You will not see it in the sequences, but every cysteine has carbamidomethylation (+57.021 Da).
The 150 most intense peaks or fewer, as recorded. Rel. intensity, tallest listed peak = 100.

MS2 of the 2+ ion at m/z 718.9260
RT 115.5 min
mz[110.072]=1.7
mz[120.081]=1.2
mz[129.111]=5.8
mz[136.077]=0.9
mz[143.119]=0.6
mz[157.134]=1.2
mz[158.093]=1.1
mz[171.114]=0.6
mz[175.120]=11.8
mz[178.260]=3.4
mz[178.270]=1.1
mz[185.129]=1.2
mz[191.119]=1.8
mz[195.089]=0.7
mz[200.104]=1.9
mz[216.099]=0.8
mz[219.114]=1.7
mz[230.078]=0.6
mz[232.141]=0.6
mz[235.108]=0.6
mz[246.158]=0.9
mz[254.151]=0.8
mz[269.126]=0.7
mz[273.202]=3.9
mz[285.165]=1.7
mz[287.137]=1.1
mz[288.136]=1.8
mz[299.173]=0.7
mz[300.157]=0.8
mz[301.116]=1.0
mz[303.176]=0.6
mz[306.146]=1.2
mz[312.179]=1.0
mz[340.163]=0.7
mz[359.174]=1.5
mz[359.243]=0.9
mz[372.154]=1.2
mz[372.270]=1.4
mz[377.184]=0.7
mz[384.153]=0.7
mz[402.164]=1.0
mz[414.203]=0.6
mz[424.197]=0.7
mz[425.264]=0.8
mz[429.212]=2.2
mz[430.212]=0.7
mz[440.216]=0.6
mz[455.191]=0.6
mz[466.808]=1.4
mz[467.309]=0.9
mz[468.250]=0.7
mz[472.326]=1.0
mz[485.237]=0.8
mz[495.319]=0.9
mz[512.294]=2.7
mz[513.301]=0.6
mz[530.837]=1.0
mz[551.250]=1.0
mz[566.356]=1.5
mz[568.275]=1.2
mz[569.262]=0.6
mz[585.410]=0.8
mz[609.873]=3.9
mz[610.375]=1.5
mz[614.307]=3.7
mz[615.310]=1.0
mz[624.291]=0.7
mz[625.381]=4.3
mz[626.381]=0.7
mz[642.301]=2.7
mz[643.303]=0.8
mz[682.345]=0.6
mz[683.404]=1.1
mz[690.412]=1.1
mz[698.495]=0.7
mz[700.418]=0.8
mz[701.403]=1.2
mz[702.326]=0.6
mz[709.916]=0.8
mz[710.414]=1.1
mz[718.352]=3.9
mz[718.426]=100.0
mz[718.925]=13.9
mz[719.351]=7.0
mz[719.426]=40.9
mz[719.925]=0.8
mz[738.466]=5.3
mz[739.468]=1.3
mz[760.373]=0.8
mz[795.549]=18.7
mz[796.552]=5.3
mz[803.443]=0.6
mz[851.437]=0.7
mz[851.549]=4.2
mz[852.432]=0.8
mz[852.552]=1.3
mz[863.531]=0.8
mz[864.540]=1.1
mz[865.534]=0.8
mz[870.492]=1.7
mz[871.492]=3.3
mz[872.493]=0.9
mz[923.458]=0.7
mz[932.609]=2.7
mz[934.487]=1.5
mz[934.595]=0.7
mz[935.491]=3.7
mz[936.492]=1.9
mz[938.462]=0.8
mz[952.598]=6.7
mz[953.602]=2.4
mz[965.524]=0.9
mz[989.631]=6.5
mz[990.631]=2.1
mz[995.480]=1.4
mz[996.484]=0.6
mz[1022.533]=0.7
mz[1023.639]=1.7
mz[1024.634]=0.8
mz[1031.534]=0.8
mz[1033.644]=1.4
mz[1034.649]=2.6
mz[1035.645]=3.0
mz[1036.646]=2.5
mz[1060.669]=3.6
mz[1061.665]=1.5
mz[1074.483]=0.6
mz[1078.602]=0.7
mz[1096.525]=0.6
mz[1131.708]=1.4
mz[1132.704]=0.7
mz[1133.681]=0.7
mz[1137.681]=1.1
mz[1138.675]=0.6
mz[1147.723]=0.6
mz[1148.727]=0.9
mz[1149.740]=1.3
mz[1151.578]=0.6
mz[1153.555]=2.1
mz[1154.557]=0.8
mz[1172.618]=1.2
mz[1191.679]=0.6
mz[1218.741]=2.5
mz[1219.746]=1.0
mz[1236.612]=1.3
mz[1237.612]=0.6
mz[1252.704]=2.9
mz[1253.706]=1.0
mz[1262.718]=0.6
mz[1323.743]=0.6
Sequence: AFSAAGHPLLLIAR
Posterior probability: 99%
PTMs: none
Elemental formula: C67H109N19O16
Calculated mass: 1435.8300 Da
Precursor mass error: +5.2 ppm
Matched intensity: 29%
Species: Rhizobium etli
Measured neutral mass: 1435.837 Da
Order taken from the database: none
Assignments:
110.072: immonium H
120.081: immonium F
158.093: y1-NH3
175.120: y1
191.119: a2
195.089: int GH
200.104: int AAG
219.114: b2
235.108: int FS
246.158: y2
287.137: int SAAG
288.136: b3-H2O
306.146: b3
359.174: b4-H2O
359.243: y3
377.184: b4
466.808: y8++
467.309: y8++ isotope
472.326: y4
495.319: y9++
530.837: y10++
566.356: y11++
585.410: y5
609.873: y12++
610.375: y12++ isotope
614.307: a7
615.310: a7 isotope
624.291: b7-H2O
642.301: b7
643.303: b7 isotope
683.404: y13++
698.495: y6
709.916: parent-H2O++
710.414: parent-NH3++
718.925: parent++
795.549: y7
796.552: y7 isotope
932.609: y8
965.524: b10
989.631: y9
990.631: y9 isotope
1060.669: y10
1061.665: y10 isotope
1078.602: b11
1131.708: y11
1132.704: y11 isotope
1218.741: y12
1219.746: y12 isotope
Further peaks fit a co-eluting peptide: IADNATLILSLHR/2 at m/z 718.92, with b2 185.129, b3 300.157, y2 312.179, b4 414.203, y3 425.264, b5 485.237, y4 512.294, y5 625.381, y6 738.466, y7 851.549, y8 952.598, y9 1023.639, y10 1137.681, y11 1252.704, b12 1262.718, y12 1323.743

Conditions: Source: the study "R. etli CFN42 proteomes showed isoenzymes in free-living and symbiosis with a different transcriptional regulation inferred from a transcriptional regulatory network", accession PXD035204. Sample species: Rhizobium etli CFN 42. Conditions of this sample: strain: CFN42; material: bacteroids from root nodules; setting: symbiosis with Phaseolus vulgaris; time: 18 days post-inoculation. The peptides result from digestion with trypsin. The instrument in this experiment was LTQ; ions were fragmented by HCD.